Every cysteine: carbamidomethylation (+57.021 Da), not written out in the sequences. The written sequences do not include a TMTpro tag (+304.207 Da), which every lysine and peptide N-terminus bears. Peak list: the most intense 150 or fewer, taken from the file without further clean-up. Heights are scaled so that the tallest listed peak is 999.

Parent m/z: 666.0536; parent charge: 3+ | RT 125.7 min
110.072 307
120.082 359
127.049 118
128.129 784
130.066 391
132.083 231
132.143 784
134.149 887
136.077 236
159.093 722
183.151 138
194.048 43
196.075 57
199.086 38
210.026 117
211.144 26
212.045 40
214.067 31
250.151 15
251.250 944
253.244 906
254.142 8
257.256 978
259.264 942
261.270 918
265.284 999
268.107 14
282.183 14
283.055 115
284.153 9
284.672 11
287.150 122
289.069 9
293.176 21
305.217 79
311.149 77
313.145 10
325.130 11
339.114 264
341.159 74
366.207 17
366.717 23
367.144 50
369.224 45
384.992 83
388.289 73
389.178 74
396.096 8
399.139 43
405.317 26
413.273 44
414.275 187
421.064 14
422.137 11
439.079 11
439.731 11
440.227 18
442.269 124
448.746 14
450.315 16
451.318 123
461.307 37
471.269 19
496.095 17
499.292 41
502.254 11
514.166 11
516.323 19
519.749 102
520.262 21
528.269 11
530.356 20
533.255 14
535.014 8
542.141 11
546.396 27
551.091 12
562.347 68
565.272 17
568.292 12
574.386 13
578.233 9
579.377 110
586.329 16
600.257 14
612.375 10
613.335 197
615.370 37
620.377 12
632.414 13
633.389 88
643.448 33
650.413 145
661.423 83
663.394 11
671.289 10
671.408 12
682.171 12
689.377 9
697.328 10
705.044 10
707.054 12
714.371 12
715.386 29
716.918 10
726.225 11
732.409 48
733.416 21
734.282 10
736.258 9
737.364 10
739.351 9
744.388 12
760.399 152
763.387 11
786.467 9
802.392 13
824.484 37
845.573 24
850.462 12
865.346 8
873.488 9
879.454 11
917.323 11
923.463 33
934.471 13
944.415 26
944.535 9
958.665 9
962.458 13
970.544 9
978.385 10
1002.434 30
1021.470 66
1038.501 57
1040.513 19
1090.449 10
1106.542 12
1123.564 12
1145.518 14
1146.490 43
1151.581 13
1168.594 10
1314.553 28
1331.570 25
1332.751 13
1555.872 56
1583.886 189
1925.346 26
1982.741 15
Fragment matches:
- imm H, 110.072
- imm F, 120.082
- reporter ion, 128.129
- reporter ion, 132.143
- reporter ion, 134.149
- imm Y, 136.077
- b2^2+, 250.151
- y4, 413.273
- a1, 414.275
- b1, 442.269
- b2, 499.292
- b6^2+, 519.749
- b3, 613.335
- a4, 732.409
- a4 M+1, 733.416
- b4, 760.399
- y5, 845.573
- b5, 923.463
- y6, 958.665
- b6-NH3, 1021.470
- b6, 1038.501
- b7, 1151.581
- a8, 1555.872
- b8, 1583.886
Top candidate: HGNFYDLKPLAL - 85%
Chemical formula: C82[13C]14H148N18[15N]4O23; Calculated monoisotopic mass: 1995.1439 Da; Matched intensity: 31%; Bonds covered: 8 of 11; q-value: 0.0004

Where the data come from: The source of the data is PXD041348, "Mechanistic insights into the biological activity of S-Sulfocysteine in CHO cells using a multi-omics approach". Sample origin: Cricetulus griseus. Recorded for this sample: run type: fraction series; strain: CHO-K1 GS; material: cells; extract: tryptic peptides, high pH reversed-phase fraction; fraction: fraction 4. Proteolysis was carried out with trypsin. The mass spectrometer was timsTOF Pro.